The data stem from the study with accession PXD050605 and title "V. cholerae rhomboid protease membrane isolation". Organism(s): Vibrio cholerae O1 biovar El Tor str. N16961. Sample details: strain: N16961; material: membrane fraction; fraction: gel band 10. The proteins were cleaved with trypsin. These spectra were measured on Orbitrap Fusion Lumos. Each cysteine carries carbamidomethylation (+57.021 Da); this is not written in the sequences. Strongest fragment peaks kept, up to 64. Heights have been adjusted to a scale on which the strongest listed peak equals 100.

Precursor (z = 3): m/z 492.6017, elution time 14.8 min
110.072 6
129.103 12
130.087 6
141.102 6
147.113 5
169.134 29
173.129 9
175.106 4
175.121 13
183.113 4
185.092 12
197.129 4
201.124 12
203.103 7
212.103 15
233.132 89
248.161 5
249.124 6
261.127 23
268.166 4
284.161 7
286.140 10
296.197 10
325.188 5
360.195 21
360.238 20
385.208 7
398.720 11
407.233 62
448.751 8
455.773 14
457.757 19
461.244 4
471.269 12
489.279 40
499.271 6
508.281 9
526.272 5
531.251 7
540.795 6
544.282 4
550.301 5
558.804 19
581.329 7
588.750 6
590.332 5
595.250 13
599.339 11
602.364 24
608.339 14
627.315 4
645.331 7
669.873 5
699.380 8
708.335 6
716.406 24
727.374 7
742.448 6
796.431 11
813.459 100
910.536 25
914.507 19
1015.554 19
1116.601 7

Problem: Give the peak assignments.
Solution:
175.121 y1 +R
360.238 y3 +GK
489.279 y4 +E
602.364 y5 +I
716.406 y6 +N
813.459 y7 +P
407.233 y7++
914.507 y8 +T
457.757 y8++
1015.554 y9 +T
508.281 y9++
1116.601 y10 +T
558.804 y10++
608.339 y11++ +V
261.127 b2 +M[Oxidation]I
360.195 b3 +V
461.244 b4 +T
471.269 y4-H2O
699.380 y6-NH3
796.431 y7-NH3
398.720 y7-NH3++
448.751 y8-H2O++
499.271 y9-H2O++
599.339 y11-H2O++
197.129 b2-CH4SO
296.197 b3-CH4SO
544.282 b5-H2O
645.331 b6-H2O
233.132 a2
173.129 internal VT-CO
175.106 internal TT-CO
183.113 internal VT-H2O
185.092 internal TT-H2O
201.124 internal VT
203.103 internal TT
212.103 internal PN
325.188 internal PNI

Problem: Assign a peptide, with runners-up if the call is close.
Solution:
1) M[Oxidation]IVTTTPNIEGKR, probability 99%

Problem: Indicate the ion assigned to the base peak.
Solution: It is y7 at m/z 813.459: the last 7 residues (PNIEGKR), charge 1+.

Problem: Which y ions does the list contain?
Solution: y1, y3, y4, y5, y6, y7, y8, y9, y10 and y11.

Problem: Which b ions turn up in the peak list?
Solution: b2, b3 and b4.

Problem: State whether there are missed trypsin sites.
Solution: It contains 1, located after K12.